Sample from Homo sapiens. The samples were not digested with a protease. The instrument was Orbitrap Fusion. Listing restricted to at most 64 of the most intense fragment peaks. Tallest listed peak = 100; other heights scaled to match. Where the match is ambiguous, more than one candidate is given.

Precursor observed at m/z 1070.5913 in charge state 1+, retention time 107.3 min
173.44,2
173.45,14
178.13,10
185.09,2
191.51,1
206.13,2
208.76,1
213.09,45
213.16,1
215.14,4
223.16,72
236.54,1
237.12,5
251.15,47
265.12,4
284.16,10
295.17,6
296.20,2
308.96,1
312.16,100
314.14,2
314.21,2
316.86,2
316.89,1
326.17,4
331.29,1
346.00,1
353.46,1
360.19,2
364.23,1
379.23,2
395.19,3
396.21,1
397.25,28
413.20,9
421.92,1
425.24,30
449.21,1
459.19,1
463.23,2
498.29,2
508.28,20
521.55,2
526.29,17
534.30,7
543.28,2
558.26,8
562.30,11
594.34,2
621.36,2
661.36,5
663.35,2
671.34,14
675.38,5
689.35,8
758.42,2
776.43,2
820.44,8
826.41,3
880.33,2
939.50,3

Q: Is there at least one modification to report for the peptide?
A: Modifications to report: none.

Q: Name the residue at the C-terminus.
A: Leucine or isoleucine (L/I).

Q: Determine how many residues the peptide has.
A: Residue count: 9.

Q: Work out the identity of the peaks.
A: y2 295.17, y3 396.21, y7 820.44, b2 251.15, b4 463.23, b5 562.30, b6 675.38, b7 776.43, b8 939.50, b7-H2O 758.42, a2 223.16, a5 534.30, internal VIT-H2O 296.20, internal PDV 312.16, internal VIT 314.21, internal IPD 326.17, internal IPDV 425.24, internal PDVIT 526.29, internal PDVITY 689.35

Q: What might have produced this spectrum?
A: HIPDVITYL
Reliability: 0.99

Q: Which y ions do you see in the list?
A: y2, y3 and y7.

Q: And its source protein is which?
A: Squalene synthase (FDFT1, P37268), residues 269 to 277.

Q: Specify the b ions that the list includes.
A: b2, b4, b5, b6, b7 and b8.